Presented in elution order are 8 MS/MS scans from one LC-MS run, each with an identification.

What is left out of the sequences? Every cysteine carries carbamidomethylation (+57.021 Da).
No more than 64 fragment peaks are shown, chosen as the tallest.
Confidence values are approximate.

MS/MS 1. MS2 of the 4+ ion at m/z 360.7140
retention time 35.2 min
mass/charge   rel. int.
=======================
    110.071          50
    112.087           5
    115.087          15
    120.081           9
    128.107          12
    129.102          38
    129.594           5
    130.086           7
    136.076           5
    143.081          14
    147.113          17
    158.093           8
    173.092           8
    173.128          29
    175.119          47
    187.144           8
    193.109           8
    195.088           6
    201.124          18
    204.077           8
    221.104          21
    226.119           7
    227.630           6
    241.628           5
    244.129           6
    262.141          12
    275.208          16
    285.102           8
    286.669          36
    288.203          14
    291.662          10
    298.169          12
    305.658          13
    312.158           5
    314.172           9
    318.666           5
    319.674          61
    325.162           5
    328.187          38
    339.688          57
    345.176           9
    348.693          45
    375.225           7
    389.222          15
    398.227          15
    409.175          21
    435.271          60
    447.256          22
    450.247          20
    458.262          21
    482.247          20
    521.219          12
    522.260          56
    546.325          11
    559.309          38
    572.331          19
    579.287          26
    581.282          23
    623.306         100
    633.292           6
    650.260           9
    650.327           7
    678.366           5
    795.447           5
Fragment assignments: 147.113 = y1 +K; 275.208 = y2 +K; 447.256 = y4 +GD; 546.325 = y5 +V; 482.247 = b4; 241.628 = b4++; 298.169 = b5++ +I; 348.693 = b6++ +T; 795.447 = b7 +V; 398.227 = b7++; 129.102 = y1-H2O; 130.086 = y1-NH3; 129.594 = y2-NH3++; 678.366 = b6-H2O; 339.688 = b6-H2O++; 110.071 = immonium H; 112.087 = immonium R-NH3
First choice: RTSHITVVVGDKK [high]
Theoretical neutral mass: 1438.8256 Da
Mass error: +0.9 ppm
Protein match: Large ribosomal subunit protein uL22 (rplV, A0A857DGI9)
Organism: Dehalobacter restrictus

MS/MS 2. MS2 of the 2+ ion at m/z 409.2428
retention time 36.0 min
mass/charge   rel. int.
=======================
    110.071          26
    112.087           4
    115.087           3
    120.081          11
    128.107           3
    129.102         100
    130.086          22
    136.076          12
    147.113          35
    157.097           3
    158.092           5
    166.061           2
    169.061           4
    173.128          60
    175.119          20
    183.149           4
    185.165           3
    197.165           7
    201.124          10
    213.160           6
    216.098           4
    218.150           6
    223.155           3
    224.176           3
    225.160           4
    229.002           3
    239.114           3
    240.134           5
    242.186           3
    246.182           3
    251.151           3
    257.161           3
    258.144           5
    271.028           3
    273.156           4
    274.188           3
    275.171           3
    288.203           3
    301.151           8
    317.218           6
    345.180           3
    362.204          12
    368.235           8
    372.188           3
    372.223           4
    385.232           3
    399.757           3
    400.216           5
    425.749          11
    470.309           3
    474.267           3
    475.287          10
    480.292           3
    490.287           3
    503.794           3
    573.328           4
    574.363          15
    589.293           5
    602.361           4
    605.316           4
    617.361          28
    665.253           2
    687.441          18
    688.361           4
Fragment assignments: 147.113 = y1 +K; 218.150 = y2 +A; 317.218 = y3 +V; 617.361 = y7; 201.124 = b2 +TV; 258.144 = b3 +G; 345.180 = b4 +S; 129.102 = y1-H2O; 130.086 = y1-NH3; 240.134 = b3-H2O; 173.128 = a2; 301.151 = VGSG internal
First choice: TVGSGVVAK [high]
Theoretical neutral mass: 816.4705 Da
Mass error: +0.6 ppm
Protein match: Elongation factor Tu (tuf, A0A857DGL7)
Organism: Dehalobacter restrictus

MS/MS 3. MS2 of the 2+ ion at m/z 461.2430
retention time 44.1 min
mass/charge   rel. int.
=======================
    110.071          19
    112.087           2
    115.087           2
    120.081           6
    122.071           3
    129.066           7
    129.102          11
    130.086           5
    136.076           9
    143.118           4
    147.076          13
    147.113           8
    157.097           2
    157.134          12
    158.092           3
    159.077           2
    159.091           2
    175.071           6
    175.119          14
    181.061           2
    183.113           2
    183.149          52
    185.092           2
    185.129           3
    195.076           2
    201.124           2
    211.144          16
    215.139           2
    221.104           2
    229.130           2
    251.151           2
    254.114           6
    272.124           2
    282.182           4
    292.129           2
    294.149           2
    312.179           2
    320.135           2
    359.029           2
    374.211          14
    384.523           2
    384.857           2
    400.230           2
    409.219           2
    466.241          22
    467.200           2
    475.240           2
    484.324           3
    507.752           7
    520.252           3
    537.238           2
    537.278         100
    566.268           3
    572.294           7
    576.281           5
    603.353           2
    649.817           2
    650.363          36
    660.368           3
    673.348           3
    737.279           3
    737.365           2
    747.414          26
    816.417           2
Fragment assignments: 175.119 = y1 +R; 409.219 = y3 +YA; 466.241 = y4 +G; 537.278 = y5 +A; 650.363 = y6 +I; 747.414 = y7 +P; 374.211 = y7++; 175.071 = b2 +SS; 272.124 = b3 +P; 158.092 = y1-NH3; 229.130 = y2-NH3; 520.252 = y5-NH3; 254.114 = b3-H2O; 147.076 = a2; 129.066 = AG internal; 157.097 = SP-CO internal; 157.134 = IA-CO internal; 183.149 = PI-CO internal; 185.092 = SP internal; 185.129 = IA internal; 211.144 = PI internal; 282.182 = PIA internal; 292.129 = AGY internal; 112.087 = immonium R-NH3; 136.076 = immonium Y
First choice: SSPIAGYAR [high]
Theoretical neutral mass: 920.4716 Da
Mass error: -0.1 ppm

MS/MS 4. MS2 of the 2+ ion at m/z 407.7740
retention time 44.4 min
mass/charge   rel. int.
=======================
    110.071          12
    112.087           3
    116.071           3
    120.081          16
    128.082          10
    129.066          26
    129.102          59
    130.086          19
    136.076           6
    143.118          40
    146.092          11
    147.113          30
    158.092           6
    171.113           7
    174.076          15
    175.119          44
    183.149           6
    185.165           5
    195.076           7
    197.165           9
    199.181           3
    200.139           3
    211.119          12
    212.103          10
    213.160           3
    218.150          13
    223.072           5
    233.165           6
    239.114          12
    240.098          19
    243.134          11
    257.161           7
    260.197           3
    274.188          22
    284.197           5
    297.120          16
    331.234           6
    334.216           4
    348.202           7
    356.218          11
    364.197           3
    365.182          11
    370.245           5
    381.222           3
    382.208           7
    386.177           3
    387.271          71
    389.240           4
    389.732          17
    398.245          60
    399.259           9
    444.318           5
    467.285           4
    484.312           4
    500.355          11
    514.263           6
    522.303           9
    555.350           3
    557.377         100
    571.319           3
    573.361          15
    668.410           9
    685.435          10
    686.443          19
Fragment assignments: 147.113 = y1 +K; 218.150 = y2 +A; 331.234 = y3 +I; 444.318 = y4 +L; 573.361 = y5 +E; 686.443 = y6 +I; 484.312 = b4; 129.102 = y1-H2O; 130.086 = y1-NH3; 200.139 = y2-H2O; 555.350 = y5-H2O; 467.285 = b4-NH3; 399.259 = prec-NH3++
First choice: KIELIAK [fairly high]
Theoretical neutral mass: 813.5324 Da
Mass error: +1.3 ppm
Protein match: UPF0735 ACT domain-containing protein GQ588_09525 (GQ588_09525, A0A857DHT6)
Organism: Dehalobacter restrictus
Likely also present: QQGILVR (2+), giving 175.119 = y1; 274.188 = y2; 387.271 = y3; 500.355 = y4; 557.377 = y5; 685.435 = y6

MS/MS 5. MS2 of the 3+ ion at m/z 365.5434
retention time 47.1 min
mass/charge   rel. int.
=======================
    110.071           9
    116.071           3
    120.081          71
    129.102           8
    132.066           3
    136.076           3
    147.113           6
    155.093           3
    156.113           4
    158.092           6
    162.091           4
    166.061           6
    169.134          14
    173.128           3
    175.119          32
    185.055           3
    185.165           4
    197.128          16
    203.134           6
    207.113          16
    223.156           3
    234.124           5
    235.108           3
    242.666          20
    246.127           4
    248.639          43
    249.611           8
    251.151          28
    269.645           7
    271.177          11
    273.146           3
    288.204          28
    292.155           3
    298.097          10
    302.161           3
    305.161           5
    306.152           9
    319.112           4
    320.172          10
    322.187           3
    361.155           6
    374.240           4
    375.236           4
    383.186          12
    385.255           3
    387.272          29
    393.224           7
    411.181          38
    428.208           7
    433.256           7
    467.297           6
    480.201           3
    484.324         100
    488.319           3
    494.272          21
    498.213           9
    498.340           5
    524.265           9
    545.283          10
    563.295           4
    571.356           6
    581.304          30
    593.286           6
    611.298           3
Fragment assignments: 175.119 = y1 +R; 288.204 = y2 +I; 387.272 = y3 +V; 484.324 = y4 +P; 242.666 = y4++; 571.356 = y5 +S; 251.151 = b2 +IH; 411.181 = b3 +C; 524.265 = b4 +I; 611.298 = b5 +S; 306.152 = b5++; 158.092 = y1-NH3; 271.177 = y2-NH3; 467.297 = y4-NH3; 593.286 = b5-H2O; 223.156 = a2; 383.186 = a3; 169.134 = PV-CO internal; 197.128 = PV internal; 298.097 = HC internal; 361.155 = CIS internal; 498.213 = HCIS internal; 110.071 = immonium H
First choice: IHCISPVIR [high]
Theoretical neutral mass: 1093.6066 Da
Mass error: +1.6 ppm
Protein match: Carbon monoxide dehydrogenase (GQ588_00915, A0A857DEU4)
Organism: Dehalobacter restrictus

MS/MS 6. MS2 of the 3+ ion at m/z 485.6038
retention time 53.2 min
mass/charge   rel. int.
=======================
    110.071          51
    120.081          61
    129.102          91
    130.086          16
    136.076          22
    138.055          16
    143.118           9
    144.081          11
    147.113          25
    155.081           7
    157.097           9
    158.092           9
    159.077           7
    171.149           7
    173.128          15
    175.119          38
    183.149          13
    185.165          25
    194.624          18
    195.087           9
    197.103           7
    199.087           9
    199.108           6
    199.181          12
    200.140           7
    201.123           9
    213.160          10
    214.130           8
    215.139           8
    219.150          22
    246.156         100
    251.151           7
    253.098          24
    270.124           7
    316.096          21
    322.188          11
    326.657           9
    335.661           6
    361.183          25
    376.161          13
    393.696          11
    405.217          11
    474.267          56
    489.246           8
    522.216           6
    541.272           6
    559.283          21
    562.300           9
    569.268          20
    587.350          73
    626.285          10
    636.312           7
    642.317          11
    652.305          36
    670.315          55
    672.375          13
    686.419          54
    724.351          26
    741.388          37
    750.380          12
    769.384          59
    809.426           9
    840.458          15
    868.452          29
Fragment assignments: 175.119 = y1 +R; 246.156 = y2 +A; 361.183 = y3 +D; 474.267 = y4 +L; 587.350 = y5 +I; 686.419 = y6 +V; 214.130 = b2 +GR; 569.268 = b5 +PEE; 670.315 = b6 +T; 335.661 = b6++; 769.384 = b7 +V; 868.452 = b8 +V; 158.092 = y1-NH3; 197.103 = b2-NH3; 652.305 = b6-H2O; 326.657 = b6-H2O++; 541.272 = a5; 642.317 = a6; 741.388 = a7; 840.458 = a8; 173.128 = TV-CO internal; 185.165 = VI-CO internal; 201.123 = TV internal; 213.160 = VI internal
First choice: GRPEETVVILDAR [high]
Theoretical neutral mass: 1453.7889 Da
Mass error: +0.5 ppm
Protein match: tRNA (Adenosine(37)-N6)-threonylcarbamoyltransferase complex dimerization subunit type 1 TsaB (tsaB, A0A857DKR8)
Organism: Dehalobacter restrictus

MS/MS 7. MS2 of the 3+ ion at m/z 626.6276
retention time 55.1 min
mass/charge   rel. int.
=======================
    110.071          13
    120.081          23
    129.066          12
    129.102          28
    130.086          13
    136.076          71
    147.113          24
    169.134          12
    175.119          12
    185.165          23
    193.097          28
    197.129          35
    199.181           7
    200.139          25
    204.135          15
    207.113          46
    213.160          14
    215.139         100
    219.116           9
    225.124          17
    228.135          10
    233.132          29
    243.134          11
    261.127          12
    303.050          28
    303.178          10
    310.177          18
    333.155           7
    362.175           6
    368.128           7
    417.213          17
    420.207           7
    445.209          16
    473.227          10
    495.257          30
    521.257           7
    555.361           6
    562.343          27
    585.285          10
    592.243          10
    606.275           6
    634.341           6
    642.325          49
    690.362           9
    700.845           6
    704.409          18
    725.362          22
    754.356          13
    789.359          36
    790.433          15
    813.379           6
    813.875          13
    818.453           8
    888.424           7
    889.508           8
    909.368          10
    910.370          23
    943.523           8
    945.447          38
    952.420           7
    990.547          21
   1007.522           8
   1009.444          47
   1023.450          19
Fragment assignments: 147.113 = y1 +K; 204.135 = y2 +G; 420.207 = y4 +TD; 606.275 = y6 +GE; 700.845 = y14++; 129.102 = y1-H2O; 130.086 = y1-NH3; 813.379 = y16-H2O++; 813.875 = y16-NH3++; 207.113 = a2; 110.071 = immonium H; 120.081 = immonium F
First choice: SFQDSGPHGVLFGETDGK [fairly high]
Theoretical neutral mass: 1876.8592 Da
Mass error: +1.0 ppm
Protein match: DNA-binding protein (GQ588_08075, A0A857DGZ2)
Organism: Dehalobacter restrictus
Likely also present: EIGYM(ox)FGQYK (2+), giving 243.134 = b2; 310.177 = y2; 495.257 = y4; 642.325 = y5; 789.359 = y6; 952.420 = y7; 1009.444 = y8

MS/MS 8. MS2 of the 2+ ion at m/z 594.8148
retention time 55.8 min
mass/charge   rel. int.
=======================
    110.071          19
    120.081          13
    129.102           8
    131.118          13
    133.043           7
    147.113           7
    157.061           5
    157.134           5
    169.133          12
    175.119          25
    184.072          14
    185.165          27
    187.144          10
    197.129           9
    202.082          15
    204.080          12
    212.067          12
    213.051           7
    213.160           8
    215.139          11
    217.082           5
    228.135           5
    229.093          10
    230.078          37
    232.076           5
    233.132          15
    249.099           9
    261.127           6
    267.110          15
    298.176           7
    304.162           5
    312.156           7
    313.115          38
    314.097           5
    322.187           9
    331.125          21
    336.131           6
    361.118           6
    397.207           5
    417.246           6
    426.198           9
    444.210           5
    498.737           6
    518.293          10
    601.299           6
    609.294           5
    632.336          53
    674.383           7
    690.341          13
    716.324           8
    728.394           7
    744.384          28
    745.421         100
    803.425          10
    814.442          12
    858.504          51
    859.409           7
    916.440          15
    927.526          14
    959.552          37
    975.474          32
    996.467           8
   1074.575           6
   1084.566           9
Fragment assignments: 175.119 = y1 +R; 304.162 = y2 +E; 417.246 = y3 +L; 518.293 = y4 +T; 632.336 = y5 +N; 745.421 = y6 +I; 858.504 = y7 +I; 959.552 = y8 +T; 1074.575 = y9 +D; 230.078 = b2 +ND; 331.125 = b3 +T; 444.210 = b4 +I; 728.394 = y6-NH3; 212.067 = b2-H2O; 213.051 = b2-NH3; 313.115 = b3-H2O; 314.097 = b3-NH3; 426.198 = b4-H2O; 202.082 = a2; 187.144 = TI-CO internal; 197.129 = TI-H2O internal; 215.139 = TI internal; 217.082 = DT internal; 228.135 = IN internal
First choice: NDTIINTLER [high]
Theoretical neutral mass: 1187.6146 Da
Mass error: +0.4 ppm
Protein match: Uncharacterized protein (GQ588_01995, A0A857DF58)
Organism: Dehalobacter restrictus

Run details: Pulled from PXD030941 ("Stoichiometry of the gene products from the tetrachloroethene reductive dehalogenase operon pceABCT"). This one is from Dehalobacter restrictus. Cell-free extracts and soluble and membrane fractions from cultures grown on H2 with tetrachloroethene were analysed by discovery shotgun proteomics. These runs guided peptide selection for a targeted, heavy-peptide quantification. Protease for the digest: trypsin. Acquisition: HCD on Orbitrap Exploris 480.